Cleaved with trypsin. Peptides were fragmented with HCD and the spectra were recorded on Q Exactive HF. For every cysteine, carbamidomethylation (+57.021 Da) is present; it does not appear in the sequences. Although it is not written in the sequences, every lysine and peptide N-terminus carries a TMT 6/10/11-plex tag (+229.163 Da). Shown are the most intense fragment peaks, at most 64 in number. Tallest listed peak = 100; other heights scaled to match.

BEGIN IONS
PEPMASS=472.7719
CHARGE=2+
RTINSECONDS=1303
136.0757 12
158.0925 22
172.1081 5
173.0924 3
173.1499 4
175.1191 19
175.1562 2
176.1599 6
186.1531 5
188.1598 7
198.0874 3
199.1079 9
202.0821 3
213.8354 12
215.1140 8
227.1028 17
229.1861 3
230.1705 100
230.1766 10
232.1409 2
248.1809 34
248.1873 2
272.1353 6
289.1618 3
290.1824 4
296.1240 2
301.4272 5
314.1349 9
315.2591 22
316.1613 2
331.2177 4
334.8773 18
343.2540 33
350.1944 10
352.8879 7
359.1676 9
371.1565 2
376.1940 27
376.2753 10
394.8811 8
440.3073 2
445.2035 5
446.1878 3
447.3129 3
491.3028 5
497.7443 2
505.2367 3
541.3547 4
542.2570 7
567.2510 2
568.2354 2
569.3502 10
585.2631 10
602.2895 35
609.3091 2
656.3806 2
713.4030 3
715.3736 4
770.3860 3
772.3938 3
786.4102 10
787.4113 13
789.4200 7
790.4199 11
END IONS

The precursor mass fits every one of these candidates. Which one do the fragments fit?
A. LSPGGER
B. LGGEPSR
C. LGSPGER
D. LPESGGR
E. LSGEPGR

The answer is LPESGGR, option D.

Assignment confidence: 99%
Explained peaks: y1 175.1191, y2 232.1409, y3 289.1618, y4 376.1940, y5 505.2367, y6 602.2895, b1 343.2540, b2 440.3073, b3 569.3502, b4 656.3806, b5 713.4030, y1-NH3 158.0925, y2-NH3 215.1140, y3-NH3 272.1353, y4-NH3 359.1676, y6-NH3 585.2631, a1 315.2591, a3 541.3547, internal SGG 202.0821, internal PES-H2O 296.1240, internal PES 314.1349, internal PESG 371.1565, cleaved tag 230.1705